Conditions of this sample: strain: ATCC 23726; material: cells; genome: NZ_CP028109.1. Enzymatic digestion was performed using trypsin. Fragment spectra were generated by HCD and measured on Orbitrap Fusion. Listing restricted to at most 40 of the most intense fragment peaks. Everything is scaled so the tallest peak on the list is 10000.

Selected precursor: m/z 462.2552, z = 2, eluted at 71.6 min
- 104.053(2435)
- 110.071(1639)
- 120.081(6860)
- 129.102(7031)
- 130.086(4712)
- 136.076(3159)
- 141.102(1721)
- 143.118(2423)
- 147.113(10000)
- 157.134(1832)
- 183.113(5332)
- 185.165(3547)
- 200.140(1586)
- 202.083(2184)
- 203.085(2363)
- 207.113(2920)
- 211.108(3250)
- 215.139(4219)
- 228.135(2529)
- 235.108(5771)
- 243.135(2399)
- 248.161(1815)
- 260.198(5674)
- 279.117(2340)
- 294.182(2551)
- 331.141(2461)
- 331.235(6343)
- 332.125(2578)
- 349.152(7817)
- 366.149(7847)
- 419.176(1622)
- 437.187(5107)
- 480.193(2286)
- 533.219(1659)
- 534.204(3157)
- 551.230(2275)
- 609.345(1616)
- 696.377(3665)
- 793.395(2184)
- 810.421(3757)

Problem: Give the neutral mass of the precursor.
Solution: Neutral mass = 2 × (m/z − 1.00728) = 922.496 Da.

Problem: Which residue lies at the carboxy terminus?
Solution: Lysine, written K.

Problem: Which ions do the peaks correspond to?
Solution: y1 +K (147.113), y2 +I (260.198), y3 +A (331.235), y5 +FM (609.345), y6 +S (696.377), y7 +N (810.421), b2 +IN (228.135), y1-18 (129.102), y1-17 (130.086), y7-17 (793.395), b2-17 (211.108), a2 (200.140), int(NSF-18) (331.141), int(NSF) (349.152), int(SFM) (366.149), int(SFMA) (437.187), int(NSFM) (480.193), immonium M (104.053), immonium F (120.081)

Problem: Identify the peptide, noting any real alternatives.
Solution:
#1 INSFMAIK, 0.99

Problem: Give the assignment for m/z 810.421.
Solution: The signal at m/z 810.421 corresponds to y7, namely the last 7 residues (NSFMAIK), charge 1+.